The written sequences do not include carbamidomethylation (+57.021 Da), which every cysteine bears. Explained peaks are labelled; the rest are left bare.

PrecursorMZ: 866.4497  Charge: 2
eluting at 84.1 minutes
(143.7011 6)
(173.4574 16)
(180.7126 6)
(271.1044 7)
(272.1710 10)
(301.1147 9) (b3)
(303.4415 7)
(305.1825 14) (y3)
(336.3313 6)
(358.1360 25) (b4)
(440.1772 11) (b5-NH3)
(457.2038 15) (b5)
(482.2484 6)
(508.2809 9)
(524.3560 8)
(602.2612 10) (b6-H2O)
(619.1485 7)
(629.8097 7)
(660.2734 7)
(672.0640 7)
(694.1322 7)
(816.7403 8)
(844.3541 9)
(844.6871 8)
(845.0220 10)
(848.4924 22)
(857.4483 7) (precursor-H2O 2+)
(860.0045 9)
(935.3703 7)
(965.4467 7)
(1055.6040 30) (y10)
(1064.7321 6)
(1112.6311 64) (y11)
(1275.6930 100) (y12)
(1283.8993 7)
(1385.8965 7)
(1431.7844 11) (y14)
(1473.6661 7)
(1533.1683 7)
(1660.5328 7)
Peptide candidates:
1) DGQGVYGPVEQALIGTK (90%)
Monoisotopic mass: 1730.8839 Da | Mass error: +0.5 ppm | Matched intensity: 56% | Cleavages seen: 6 of 16 | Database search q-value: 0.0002 | Protein match: Ni/Fe hydrogenase large subunit (hupL, A0A916KLL3) | Residues whose order the peaks leave open: D1-Q3, P8-I14, G15-K17

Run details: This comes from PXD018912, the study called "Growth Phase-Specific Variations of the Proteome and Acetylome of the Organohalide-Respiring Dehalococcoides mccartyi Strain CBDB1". Organism of origin: Dehalococcoides mccartyi CBDB1. Experimental condition: strain: CBDB1; material: cells; medium: carbonate-buffered synthetic medium with acetate, hydrogen and 1,2,3-trichlorobenzene. The proteins had been digested by trypsin.